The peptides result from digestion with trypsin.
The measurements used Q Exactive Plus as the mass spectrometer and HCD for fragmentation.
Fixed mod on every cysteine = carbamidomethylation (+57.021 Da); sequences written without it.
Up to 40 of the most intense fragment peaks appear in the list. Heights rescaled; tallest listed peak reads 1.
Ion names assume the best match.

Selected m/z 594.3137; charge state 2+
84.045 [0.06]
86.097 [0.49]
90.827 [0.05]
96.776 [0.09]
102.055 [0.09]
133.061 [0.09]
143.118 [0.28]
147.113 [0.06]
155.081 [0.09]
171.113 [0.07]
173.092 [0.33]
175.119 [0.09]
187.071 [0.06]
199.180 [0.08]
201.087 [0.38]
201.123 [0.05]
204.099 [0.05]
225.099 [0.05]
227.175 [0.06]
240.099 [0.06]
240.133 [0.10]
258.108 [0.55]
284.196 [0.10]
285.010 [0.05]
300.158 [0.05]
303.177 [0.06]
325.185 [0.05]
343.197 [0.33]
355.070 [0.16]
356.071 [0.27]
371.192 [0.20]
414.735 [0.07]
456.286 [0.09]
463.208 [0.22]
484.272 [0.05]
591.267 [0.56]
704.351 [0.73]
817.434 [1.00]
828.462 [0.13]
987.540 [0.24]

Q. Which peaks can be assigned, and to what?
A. {"y1": 175.12, "y2": 303.18, "y3": 463.21, "y4": 591.27, "y5": 704.35, "y6": 817.43, "y8": 987.54, "b2": 201.09, "b3": 258.11, "b4": 371.19, "b5": 484.27, "b3-H2O": 240.10, "a2": 173.09, "a4": 343.20, "internal GI-CO": 143.12, "internal GI": 171.11, "internal EG": 187.07, "internal IL-CO": 199.18, "internal IL": 227.18, "internal GIL": 284.20, "internal EGI": 300.16, "immonium E-H2O": 84.05, "immonium L/I": 86.10, "immonium E": 102.06}

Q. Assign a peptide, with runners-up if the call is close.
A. AEGILLQCQR
Match probability: 99%
Lower-ranked matches: none found

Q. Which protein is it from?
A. Uncharacterized protein YnjH (ynjH, P76227, Escherichia coli), residues 64 to 73.

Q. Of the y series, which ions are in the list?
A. y1, y2, y3, y4, y5, y6 and y8.

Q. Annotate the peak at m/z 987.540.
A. At m/z 987.540 the ion is y8, which denotes the last 8 residues (GILLQCQR), charge 1+.

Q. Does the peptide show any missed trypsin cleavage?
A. Zero missed sites.